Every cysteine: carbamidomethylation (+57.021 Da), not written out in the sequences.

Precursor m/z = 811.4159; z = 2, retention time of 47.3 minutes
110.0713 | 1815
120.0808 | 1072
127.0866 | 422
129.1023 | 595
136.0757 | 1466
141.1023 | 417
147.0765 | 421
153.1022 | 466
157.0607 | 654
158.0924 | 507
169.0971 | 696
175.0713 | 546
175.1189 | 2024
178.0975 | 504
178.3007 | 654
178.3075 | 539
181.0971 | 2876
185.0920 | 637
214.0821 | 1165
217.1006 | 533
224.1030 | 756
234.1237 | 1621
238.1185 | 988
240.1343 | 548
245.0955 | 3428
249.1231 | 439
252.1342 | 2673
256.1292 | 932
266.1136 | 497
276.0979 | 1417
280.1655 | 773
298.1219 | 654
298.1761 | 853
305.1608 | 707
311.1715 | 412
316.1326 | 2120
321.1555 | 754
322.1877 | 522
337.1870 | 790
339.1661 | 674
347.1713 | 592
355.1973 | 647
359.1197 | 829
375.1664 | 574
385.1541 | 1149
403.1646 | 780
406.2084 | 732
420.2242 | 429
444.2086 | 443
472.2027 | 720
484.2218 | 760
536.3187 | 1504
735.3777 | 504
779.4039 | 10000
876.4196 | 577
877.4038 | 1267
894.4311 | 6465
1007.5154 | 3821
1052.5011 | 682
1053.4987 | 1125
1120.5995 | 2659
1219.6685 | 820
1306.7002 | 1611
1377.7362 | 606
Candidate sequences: {"M[Oxidation]PASVIIN[Deamidated]GGELTFR": "98%"}
Molecular formula: C71H116N18O23S
Precursor mass error: -0.6 ppm
Share of listed intensity explained: 71%
Bond coverage: 10 of 14
Protein's organism: Scylla paramamosain
Neutral mass: 1620.817 Da
Labelled peaks: y7 (779.4039); y8 (894.4311); y9 (1007.5154); b2 (245.0955); b2-CH4SO (181.0971); b3-CH4SO (252.1342); y10 (1120.5995); b3 (316.1326); y1 (175.1189); y12 (1306.7002); y4 (536.3187); y8-NH3 (877.4038); b4-H2O (385.1541); imm(F) (120.0808); int PAS-H2O (238.1185); int PAS (256.1292); int N[Deamidated]GGE (359.1197); y11 (1219.6685); b4 (403.1646); b5-H2O (484.2218); y3-NH3 (406.2084); y2-NH3 (305.1608); int PA (169.0971); b4-CH4SO (339.1661); b3-H2O (298.1219); int PASV (355.1973); y13 (1377.7362); y8-H2O (876.4196); a4 (375.1664); a2 (217.1006); y2 (322.1877); y1-NH3 (158.0924); int TF (249.1231); int PA-CO (141.1023)

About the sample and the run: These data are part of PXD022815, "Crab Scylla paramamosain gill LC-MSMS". Sample source (organism): Scylla paramamosain. The digestion used trypsin. Acquisition details: instrument Orbitrap Fusion Lumos, fragmentation HCD.